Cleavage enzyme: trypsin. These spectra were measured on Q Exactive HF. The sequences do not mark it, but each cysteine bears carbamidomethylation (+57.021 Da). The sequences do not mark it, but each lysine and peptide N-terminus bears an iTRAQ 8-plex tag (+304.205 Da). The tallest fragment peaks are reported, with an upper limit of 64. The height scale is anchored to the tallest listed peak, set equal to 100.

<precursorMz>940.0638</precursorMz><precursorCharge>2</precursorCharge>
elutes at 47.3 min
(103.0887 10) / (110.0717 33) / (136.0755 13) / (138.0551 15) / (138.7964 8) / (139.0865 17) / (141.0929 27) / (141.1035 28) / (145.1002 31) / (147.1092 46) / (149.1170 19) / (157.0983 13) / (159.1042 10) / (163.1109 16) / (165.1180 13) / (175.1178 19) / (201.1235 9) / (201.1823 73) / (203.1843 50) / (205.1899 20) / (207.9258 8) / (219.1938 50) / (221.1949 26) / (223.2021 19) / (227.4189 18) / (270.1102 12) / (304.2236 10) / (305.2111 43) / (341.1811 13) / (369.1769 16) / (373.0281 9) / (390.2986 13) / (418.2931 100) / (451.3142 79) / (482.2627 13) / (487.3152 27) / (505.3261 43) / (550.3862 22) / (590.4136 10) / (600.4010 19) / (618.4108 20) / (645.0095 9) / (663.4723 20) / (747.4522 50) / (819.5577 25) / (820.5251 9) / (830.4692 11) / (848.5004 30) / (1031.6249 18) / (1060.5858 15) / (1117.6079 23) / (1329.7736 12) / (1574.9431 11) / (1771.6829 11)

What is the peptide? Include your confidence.
ISIETPDGVLVK (0.99)

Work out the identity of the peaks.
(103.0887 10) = unassigned / (110.0717 33) = unassigned / (136.0755 13) = unassigned / (138.0551 15) = unassigned / (138.7964 8) = unassigned / (139.0865 17) = unassigned / (141.0929 27) = unassigned / (141.1035 28) = unassigned / (145.1002 31) = unassigned / (147.1092 46) = unassigned / (149.1170 19) = unassigned / (157.0983 13) = GV internal / (159.1042 10) = unassigned / (163.1109 16) = unassigned / (165.1180 13) = unassigned / (175.1178 19) = unassigned / (201.1235 9) = SI internal / (201.1823 73) = unassigned / (203.1843 50) = unassigned / (205.1899 20) = unassigned / (207.9258 8) = unassigned / (219.1938 50) = unassigned / (221.1949 26) = unassigned / (223.2021 19) = unassigned / (227.4189 18) = unassigned / (270.1102 12) = PDG internal / (304.2236 10) = unassigned / (305.2111 43) = intact tag / (341.1811 13) = unassigned / (369.1769 16) = PDGV internal / (373.0281 9) = unassigned / (390.2986 13) = a1+ / (418.2931 100) = b1+ / (451.3142 79) = y1+ / (482.2627 13) = PDGVL internal / (487.3152 27) = b2-H2O+ / (505.3261 43) = b2+ / (550.3862 22) = y2+ / (590.4136 10) = a3+ / (600.4010 19) = b3-H2O+ / (618.4108 20) = b3+ / (645.0095 9) = unassigned / (663.4723 20) = y3+ / (747.4522 50) = b4+ / (819.5577 25) = y5+ / (820.5251 9) = unassigned / (830.4692 11) = unassigned / (848.5004 30) = b5+ / (1031.6249 18) = y7+ / (1060.5858 15) = b7+ / (1117.6079 23) = b8+ / (1329.7736 12) = b10+ / (1574.9431 11) = unassigned / (1771.6829 11) = unassigned

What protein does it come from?
Complement C3 (C3, A0A452DX18), residues 165 to 176; it is shared, with other genes numbering 10.